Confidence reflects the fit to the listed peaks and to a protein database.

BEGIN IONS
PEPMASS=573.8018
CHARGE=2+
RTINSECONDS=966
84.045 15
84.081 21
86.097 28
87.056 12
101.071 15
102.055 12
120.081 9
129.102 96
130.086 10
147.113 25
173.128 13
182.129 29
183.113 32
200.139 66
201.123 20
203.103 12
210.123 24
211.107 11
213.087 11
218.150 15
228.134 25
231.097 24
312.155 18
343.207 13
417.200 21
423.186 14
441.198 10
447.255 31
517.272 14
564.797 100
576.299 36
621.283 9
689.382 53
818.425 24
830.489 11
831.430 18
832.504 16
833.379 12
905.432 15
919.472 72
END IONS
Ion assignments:
564.797: precursor-H2O^2
129.102: y1-H2O
919.472: y8
200.139: a2
689.382: y6
576.299: y5
447.255: y4
86.097: L/I immonium
147.113: y1
228.134: b2
818.425: y7
231.097: int TE
210.123: b2-H2O
84.081: K-NH3 immonium
201.123: y2-NH3
312.155: b3-NH3
84.045: E-H2O immonium
101.071: a1
218.150: y2
102.055: E immonium
203.103: int TE-CO
213.087: int TE-H2O
211.107: b2-NH3
441.198: b4-NH3
130.086: y1-NH3
Likeliest peptide: QVTELETQAK
Reliability: 99%
Modified residues: none | Molecular formula: C48H83N13O19 | Calculated mass: 1145.5928 Da | Share of listed intensity explained: 76% | Cleavages seen: 7 of 9 | Measured neutral mass: 1145.589 Da

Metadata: The proteins were cleaved with trypsin. Analysis was carried out on Q Exactive Plus.